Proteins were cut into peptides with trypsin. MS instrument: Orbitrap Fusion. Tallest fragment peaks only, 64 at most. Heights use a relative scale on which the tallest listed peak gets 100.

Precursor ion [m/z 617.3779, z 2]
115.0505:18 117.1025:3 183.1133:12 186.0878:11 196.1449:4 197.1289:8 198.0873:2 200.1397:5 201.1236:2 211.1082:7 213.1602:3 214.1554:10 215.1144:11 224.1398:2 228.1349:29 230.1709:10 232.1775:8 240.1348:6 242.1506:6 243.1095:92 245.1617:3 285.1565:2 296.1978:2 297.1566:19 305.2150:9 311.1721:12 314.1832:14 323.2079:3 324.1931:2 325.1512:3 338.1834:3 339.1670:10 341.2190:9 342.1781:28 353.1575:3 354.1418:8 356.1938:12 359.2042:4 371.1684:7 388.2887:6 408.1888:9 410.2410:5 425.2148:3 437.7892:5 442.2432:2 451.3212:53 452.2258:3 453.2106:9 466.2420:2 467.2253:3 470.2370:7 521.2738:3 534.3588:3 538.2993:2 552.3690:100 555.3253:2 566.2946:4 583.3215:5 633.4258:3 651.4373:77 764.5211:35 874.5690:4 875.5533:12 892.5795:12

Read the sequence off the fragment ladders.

Taking the precursor at m/z 617.3779 with its charge of 2+, we get a neutral mass of 1232.741 Da.

y ions in order from the C-terminus, measured from water plus a proton (19.018):
y1 451.3212: +432.3034 = K(+304.21)
y2 552.3690: +101.0478 = T
y3 651.4373: +99.0683 = V
y4 764.5211: +113.0838 = L/I
y5 892.5795: +128.0584 = Q
Remaining mass between the last y ion and MH+: 341.17 = unidentified residues

b ions in order from the N-terminus, measured from a proton (1.007):
b? 115.0505: +114.0432 = maybe N, or G + G
b? 243.1095: +128.0590 = Q
b? 342.1781: +99.0686 = V
b? 470.2370: +128.0589 = Q
b? 583.3215: +113.0845 = L/I
Step from the final b ion to the whole peptide (MH+ - H2O): 632.42 = unidentified residues

Sequence with mass gaps: [114.0432 Da]QVQLVTK(tmtpro). Each L may be isoleucine.

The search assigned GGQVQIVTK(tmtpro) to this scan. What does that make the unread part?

GG accounts for the 114.0432 gap (calc. 114.043).
The peptide's calculated mass is 1232.741 Da.

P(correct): 0.99
Marked peaks: 115.0505 (b2), 183.1133 (internal VT-H2O), 186.0878 (internal GQ), 200.1397 (internal QV-CO), 201.1236 (internal VT), 213.1602 (internal IV), 214.1554 (internal QI-CO), 215.1144 (a3), 228.1349 (internal QV), 242.1506 (internal QI), 243.1095 (b3), 285.1565 (internal GQV), 305.2150 (intact tag), 314.1832 (a4), 325.1512 (b4-NH3), 341.2190 (internal VQI), 342.1781 (b4), 356.1938 (internal QVQ), 437.7892 (y5-H2O^2), 442.2432 (a5), 451.3212 (y1), 452.2258 (b5-H2O), 453.2106 (b5-NH3), 470.2370 (b5), 534.3588 (y2-H2O), 552.3690 (y2), 555.3253 (a6), 566.2946 (b6-NH3), 583.3215 (b6), 633.4258 (y3-H2O), 651.4373 (y3), 764.5211 (y4), 874.5690 (y5-H2O), 875.5533 (y5-NH3), 892.5795 (y5)